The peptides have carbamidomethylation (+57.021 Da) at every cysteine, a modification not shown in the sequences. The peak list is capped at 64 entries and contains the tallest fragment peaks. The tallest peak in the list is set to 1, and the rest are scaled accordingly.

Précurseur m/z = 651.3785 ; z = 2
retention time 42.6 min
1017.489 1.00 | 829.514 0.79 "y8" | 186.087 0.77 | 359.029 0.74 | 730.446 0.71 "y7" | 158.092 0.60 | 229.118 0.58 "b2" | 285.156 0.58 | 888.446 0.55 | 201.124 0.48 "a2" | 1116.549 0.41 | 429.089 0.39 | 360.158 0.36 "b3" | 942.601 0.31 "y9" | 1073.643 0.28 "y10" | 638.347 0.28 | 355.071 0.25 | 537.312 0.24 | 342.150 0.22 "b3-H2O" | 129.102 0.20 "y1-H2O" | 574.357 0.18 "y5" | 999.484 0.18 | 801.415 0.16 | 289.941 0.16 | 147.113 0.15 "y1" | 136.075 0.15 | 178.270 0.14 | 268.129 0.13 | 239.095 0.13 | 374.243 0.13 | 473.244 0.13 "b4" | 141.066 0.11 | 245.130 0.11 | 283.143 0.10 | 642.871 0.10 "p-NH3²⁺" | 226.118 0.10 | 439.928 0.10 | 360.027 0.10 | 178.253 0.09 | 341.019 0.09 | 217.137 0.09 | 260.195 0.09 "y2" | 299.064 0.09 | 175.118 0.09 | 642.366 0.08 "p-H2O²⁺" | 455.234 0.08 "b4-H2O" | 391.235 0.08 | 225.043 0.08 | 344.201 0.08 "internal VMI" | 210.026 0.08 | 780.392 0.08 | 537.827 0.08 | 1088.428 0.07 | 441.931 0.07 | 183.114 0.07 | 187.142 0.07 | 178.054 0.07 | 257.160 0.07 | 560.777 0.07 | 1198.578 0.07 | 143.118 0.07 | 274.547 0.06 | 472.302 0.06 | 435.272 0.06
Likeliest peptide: EVMIVGVGEKIK (99%)
Modifications: none; Molecular formula: C58H104N14O17S; Mass error: -0.0 ppm; Bonds covered: 7 of 11; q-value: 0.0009; Measured neutral mass: 1300.742 Da; Order taken from the database: E1-V2, G6-V7, G8-K10
Probable co-eluting peptide: NAVESYTYNIK/2 at m/z 651.32, with b2 186.087, b3 285.156, y3 374.243, y5 638.347, y6 801.415, y7 888.446, y8 1017.489

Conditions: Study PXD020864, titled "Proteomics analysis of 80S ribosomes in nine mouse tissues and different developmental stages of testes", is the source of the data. Source organism: Mus musculus. Experimental condition: material: brain; time: adult; extract: 80S ribosome (monosome) proteins. Proteins were subjected to digestion with trypsin. Instrument = Orbitrap Fusion Lumos; fragmentation = HCD.